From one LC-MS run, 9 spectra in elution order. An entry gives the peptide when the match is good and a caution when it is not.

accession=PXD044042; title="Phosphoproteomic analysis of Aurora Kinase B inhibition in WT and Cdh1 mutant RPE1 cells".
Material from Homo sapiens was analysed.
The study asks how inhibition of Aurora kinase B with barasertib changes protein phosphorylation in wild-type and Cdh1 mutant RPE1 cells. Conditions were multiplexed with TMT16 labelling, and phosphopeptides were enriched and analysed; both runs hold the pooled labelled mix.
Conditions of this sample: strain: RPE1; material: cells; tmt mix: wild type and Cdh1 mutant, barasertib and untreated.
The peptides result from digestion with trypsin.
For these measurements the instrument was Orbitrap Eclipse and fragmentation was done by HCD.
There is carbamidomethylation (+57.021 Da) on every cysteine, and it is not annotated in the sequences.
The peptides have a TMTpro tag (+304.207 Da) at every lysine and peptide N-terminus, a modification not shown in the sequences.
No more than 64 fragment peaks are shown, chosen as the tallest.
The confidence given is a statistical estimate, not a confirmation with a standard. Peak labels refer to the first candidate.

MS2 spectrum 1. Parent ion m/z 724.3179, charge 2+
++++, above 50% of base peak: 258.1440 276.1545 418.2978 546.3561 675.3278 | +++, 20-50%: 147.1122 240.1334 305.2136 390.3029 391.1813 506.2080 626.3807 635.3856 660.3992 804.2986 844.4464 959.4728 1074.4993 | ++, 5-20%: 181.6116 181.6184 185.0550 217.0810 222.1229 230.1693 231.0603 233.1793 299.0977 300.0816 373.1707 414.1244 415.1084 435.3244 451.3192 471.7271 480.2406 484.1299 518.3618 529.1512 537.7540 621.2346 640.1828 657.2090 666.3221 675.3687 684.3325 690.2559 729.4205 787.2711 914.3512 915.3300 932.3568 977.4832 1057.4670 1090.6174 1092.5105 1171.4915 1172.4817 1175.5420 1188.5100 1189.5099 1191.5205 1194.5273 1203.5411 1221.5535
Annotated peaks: none
ID: no confident match

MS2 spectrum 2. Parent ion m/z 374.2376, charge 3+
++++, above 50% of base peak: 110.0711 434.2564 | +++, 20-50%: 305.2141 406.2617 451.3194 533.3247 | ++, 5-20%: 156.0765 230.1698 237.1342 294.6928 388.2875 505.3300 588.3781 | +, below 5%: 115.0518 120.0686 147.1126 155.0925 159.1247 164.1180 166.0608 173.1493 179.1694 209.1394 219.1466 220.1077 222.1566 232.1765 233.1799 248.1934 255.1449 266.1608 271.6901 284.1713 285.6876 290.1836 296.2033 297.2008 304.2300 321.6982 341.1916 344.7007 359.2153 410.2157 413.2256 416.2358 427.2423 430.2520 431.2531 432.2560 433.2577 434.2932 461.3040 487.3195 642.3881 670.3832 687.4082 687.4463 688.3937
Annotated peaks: none
ID: no peptide assigned

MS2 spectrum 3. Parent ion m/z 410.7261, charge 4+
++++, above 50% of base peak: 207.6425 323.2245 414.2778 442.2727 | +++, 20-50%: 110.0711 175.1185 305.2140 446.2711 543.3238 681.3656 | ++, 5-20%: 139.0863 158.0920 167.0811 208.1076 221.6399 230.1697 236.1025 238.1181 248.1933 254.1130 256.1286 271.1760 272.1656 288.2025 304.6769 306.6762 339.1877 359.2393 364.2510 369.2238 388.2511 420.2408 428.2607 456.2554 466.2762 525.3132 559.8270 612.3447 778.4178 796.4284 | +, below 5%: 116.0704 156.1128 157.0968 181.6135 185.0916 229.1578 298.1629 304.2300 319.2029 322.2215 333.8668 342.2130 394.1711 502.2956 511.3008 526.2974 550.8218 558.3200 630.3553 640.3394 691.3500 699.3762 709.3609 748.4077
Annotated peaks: none
ID: no peptide assigned

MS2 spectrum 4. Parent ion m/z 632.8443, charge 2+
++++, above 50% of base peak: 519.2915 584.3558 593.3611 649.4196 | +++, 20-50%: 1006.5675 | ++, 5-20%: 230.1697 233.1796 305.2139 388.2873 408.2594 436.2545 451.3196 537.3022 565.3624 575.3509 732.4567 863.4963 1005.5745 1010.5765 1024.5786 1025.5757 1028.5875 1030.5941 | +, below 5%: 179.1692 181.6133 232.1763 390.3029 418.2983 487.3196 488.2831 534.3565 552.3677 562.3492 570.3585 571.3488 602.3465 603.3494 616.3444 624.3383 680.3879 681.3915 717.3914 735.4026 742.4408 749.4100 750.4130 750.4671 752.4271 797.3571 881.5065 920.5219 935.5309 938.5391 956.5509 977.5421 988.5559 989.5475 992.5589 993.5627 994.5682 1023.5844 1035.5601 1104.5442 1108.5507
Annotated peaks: none
ID: unknown

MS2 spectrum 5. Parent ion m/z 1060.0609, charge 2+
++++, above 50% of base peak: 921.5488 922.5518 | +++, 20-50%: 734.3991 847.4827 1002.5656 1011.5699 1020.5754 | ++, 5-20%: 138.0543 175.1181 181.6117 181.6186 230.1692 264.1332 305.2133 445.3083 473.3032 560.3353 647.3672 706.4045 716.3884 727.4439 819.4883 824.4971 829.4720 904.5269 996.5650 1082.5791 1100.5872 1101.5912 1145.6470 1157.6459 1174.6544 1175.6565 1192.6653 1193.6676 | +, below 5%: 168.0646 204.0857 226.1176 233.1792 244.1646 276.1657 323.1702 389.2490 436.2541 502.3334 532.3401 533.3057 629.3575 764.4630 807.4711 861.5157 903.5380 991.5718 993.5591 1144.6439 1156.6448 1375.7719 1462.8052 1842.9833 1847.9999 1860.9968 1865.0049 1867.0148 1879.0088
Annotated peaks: none
ID: no confident match

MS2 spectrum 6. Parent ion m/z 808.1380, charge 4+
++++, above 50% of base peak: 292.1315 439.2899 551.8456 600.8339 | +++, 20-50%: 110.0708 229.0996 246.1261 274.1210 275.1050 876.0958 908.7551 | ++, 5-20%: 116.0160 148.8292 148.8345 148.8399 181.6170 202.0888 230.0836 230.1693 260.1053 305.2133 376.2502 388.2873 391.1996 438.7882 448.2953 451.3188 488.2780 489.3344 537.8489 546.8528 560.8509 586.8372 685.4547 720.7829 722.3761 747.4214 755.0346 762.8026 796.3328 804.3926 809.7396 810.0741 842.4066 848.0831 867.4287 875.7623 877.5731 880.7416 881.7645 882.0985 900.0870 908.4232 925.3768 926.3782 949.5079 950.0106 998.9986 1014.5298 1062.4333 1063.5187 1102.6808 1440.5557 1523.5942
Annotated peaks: none
ID: no peptide assigned

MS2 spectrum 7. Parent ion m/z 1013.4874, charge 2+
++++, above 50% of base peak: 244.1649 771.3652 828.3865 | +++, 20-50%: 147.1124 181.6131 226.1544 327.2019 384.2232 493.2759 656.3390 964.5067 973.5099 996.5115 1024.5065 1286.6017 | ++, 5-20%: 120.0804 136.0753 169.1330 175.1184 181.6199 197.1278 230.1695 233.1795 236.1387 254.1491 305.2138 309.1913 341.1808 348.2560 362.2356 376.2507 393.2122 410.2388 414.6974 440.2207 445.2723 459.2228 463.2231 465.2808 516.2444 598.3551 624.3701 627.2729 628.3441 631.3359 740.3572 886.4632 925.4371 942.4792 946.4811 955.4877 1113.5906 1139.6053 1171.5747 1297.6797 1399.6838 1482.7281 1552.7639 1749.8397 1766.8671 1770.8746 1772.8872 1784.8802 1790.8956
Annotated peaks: 175.1184 = y1, 656.3390 = y5, 376.2507 = b1, 771.3652 = b4, 1552.7639 = y12-H3PO4, 348.2560 = a1, 964.5067 = p-H3PO4++, 305.2138 = cleaved tag
ID: ADVT[Phospho]EWRQCHLAR 25%

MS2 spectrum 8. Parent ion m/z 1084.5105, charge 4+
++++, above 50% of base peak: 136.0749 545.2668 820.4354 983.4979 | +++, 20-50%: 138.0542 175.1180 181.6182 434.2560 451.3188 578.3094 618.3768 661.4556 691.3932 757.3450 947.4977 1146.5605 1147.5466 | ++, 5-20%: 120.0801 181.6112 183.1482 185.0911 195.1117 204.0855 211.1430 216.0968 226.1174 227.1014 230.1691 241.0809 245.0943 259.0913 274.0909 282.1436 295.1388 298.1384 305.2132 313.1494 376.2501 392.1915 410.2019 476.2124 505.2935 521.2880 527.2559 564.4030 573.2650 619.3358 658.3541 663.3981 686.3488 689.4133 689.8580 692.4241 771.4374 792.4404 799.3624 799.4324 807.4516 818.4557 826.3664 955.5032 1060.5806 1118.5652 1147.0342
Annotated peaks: 175.1180 = y1, 545.2668 = y5, 757.3450 = y7, 434.2560 = b1, 521.2880 = b2, 578.3094 = b3, 691.3932 = b4, 820.4354 = b5, 983.4979 = b6, 1146.5605 = b7, 527.2559 = y5-H2O, 826.3664 = y8-H3PO4, 799.3624 = y15-H3PO4++, 1147.0342 = y21-H3PO4++, 663.3981 = a4, 792.4404 = a5, 955.5032 = a6, 1118.5652 = a7, 183.1482 = int(LP-CO), 185.0911 = int(PS), 195.1117 = int(PP), 211.1430 = int(LP), 216.0968 = int(SQ), 282.1436 = int(PPS), 295.1388 = int(PSQ-H2O), 313.1494 = int(PSQ), 410.2019 = int(PPSQ), 476.2124 = int(PSQY), 573.2650 = int(PPSQY), 686.3488 = int(PPSQYL), 136.0749 = immonium Y, 305.2132 = cleaved tag
ID: ESGLEYYPPSQYLLPILEQDGIENSRDS[Phospho]PDGPTDR 85%; else ESGLEYYPPSQYLLPILEQDGIENS[Phospho]RDSPDGPTDR 5%
Localization is not certain.
PTMs: phosphorylation on S28 | Error: -2.3 ppm | Species: Homo sapiens

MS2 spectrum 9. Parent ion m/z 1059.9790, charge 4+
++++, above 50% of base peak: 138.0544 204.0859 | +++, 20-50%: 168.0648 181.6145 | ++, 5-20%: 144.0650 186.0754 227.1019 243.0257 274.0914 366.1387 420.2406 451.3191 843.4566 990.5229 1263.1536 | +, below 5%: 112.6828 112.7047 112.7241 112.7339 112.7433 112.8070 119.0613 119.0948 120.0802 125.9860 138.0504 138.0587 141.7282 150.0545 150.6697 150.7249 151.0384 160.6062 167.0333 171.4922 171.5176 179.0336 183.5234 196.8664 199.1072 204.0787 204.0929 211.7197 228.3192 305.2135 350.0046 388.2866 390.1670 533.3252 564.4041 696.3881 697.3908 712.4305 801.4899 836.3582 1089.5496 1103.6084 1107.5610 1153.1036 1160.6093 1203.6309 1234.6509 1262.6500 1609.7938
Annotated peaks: none
ID: not identified